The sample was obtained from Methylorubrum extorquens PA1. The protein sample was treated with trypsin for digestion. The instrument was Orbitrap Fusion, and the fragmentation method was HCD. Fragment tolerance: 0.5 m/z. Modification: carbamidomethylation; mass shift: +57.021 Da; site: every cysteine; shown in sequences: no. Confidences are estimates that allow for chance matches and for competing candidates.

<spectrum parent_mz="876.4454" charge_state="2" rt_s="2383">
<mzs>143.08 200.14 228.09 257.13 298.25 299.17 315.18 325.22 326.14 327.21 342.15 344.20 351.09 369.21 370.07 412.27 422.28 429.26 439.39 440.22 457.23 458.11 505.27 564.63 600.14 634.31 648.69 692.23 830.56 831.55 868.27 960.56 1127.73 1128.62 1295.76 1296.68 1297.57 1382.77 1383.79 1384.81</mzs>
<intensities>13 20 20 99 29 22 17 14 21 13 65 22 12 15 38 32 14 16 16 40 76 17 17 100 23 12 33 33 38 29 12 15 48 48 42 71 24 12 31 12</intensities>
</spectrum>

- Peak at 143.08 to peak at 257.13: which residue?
  Peak-to-peak difference 114.05; matches asparagine (N), residue mass 114.04.

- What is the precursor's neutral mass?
  Take the m/z, subtract 1.00728, multiply what remains by 2, and you get 1750.876 Da.

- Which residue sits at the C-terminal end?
  Lysine, symbol K.

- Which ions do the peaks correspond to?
  143.08 -> b2 | 257.13 -> b3 | 370.07 -> b4 | 429.26 -> a5 | 439.39 -> b5-18 | 440.22 -> b5-17 | 457.23 -> b5 | 458.11 -> b5 isotope | 505.27 -> y5 | 564.63 -> y11^2 | 600.14 -> y12^2 | 634.31 -> y6 | 648.69 -> y13^2 | 692.23 -> y14^2 | 830.56 -> y8 | 1127.73 -> y11 | 1295.76 -> y13 | 1382.77 -> y14

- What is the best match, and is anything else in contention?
  AANISPAPAEPVEAGTEK (near certain, 99%)